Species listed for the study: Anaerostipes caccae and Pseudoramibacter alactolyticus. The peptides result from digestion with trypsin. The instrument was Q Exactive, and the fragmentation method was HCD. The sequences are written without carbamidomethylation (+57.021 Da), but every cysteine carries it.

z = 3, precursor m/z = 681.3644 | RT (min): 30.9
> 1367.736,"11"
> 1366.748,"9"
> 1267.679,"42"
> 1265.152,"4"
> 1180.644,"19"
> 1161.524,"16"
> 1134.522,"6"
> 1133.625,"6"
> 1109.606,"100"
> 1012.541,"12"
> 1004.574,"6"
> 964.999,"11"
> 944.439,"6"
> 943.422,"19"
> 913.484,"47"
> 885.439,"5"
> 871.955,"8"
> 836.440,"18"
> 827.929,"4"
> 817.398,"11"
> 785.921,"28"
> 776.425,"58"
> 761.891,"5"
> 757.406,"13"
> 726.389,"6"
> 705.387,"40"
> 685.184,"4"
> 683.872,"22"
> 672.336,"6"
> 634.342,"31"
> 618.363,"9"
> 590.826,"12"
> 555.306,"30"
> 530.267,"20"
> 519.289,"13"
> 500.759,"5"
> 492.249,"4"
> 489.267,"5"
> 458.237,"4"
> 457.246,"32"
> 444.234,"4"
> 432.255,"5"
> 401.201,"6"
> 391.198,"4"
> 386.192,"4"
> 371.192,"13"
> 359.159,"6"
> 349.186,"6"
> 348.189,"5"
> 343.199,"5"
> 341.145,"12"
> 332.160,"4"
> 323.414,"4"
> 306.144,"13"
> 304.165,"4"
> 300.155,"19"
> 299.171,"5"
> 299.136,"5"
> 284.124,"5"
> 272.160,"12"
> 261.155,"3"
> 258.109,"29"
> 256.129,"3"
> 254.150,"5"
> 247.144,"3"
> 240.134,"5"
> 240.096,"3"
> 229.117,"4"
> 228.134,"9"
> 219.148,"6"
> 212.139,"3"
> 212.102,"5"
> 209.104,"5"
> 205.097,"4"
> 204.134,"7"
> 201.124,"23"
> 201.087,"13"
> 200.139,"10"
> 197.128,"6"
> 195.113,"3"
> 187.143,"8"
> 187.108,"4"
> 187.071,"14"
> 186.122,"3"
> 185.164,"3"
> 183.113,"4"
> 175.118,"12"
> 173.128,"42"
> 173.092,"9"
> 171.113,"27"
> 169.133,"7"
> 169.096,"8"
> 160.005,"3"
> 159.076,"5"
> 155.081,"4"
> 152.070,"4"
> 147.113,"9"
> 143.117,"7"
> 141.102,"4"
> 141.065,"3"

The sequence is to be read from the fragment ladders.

The precursor, m/z 681.3644 with charge state 3+, has neutral mass 2041.071 Da.

y series, reading in from the C-terminus, initial value water plus a proton (19.018):
y1 175.118: +156.100 = R
y 432.255: +257.137 = maybe E + K, or R + T; order not shown
y 519.289: +87.034 = S
y 618.363: +99.074 = V
y 705.387: +87.024 = S
y 776.425: +71.038 = A
y 913.484: +137.059 = H
y 1012.541: +99.057 = V
y 1109.606: +97.065 = P
y 1180.644: +71.038 = A
y 1267.679: +87.035 = S
y 1366.748: +99.069 = V
From the last y ion to the whole peptide (MH+): 675.33 = unidentified residues

From a start of one proton (1.007), the b ions read from the N-terminal end:
b2 171.113: +170.106 = maybe A + V, or G + L/I; order not shown
b3 300.155: +129.042 = E
b4 371.192: +71.037 = A

From b 371.192, y 1366.748 and the neutral mass: 305.15 = unidentified residues

Partial sequence: <170.106>EA<305.15>VSAPVHASVS<257.137>R.

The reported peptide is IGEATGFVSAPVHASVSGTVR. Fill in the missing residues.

170.106 Da is IG, whose residues add up to 170.106.
305.15 Da is TGF, whose residues add up to 305.138.
257.137 Da is GTV, whose residues add up to 257.138.
The peptide's calculated mass is 2041.059 Da.

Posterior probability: 0.99
Fragment ions:
141.065,internal-TG-H2O
141.102,internal-AP-CO
143.117,a_2
155.081,internal-AT-H2O
159.076,internal-TG
169.096,internal-AP
169.133,internal-PV-CO
171.113,b_2
173.092,internal-AT
173.128,internal-TV-CO
175.118,y_1
183.113,internal-TV-H2O
187.071,internal-GE
187.108,internal-VS
197.128,internal-PV
201.087,internal-EA
201.124,internal-TV
205.097,internal-GF
209.104,internal-HA
219.148,internal-FV-CO
240.096,internal-GEA-H2O
247.144,internal-FV
256.129,internal-SAP
258.109,internal-GEA
272.160,a_3
300.155,b_3
304.165,internal-GFV
306.144,internal-TGF
343.199,a_4
359.159,internal-GEAT
371.192,b_4
391.198,internal-GFVS
432.255,y_4
457.246,y_9^2
519.289,y_5
555.306,y_11^2
590.826,y_12^2
618.363,y_6
634.342,y_13^2
683.872,y_14^2
705.387,y_7
757.406,y_15^2
776.425,y_8
785.921,y_16^2
827.929,y_17-NH3^2
836.440,y_17^2
871.955,y_18^2
913.484,y_9
964.999,y_20^2
1012.541,y_10
1109.606,y_11
1180.644,y_12
1267.679,y_13
1366.748,y_14